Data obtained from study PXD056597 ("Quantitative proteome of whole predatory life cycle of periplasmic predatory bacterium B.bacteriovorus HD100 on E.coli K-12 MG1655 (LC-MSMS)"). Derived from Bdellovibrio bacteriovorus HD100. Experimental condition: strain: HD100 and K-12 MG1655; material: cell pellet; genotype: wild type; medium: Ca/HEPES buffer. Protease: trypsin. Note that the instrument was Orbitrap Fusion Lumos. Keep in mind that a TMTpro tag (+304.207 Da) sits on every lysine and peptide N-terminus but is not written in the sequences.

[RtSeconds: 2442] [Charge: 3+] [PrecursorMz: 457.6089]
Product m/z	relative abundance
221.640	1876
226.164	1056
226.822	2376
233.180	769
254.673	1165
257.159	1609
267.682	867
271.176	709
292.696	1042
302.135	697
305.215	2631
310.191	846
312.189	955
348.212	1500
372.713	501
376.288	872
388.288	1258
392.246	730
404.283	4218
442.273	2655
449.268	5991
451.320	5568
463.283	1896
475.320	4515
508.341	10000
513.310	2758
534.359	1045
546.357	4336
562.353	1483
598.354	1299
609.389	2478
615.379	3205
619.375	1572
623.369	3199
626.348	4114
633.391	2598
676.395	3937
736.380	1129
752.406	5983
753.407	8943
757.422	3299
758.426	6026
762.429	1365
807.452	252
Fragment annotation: 226.164: y1++; 254.673: y2++; 305.215: cleaved tag; 376.288: a1; 404.283: b1; 451.320: y1; 475.320: b2; 508.341: y2; 546.357: b3; 609.389: y3; 615.379: b4-H2O; 633.391: b4; 762.429: b5; 807.452: y5-H2O
Candidates, best first:
1. VAASETGK, probability 99%
Modifications: only the fixed ones; Theoretical neutral mass: 1369.8062 Da; Matched intensity: 38%; Cleavages seen: 7 of 7; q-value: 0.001; From protein: UvrABC system protein A (uvrA, Q6MKF2); Residues: 852-859; Neutral mass: 1369.805 Da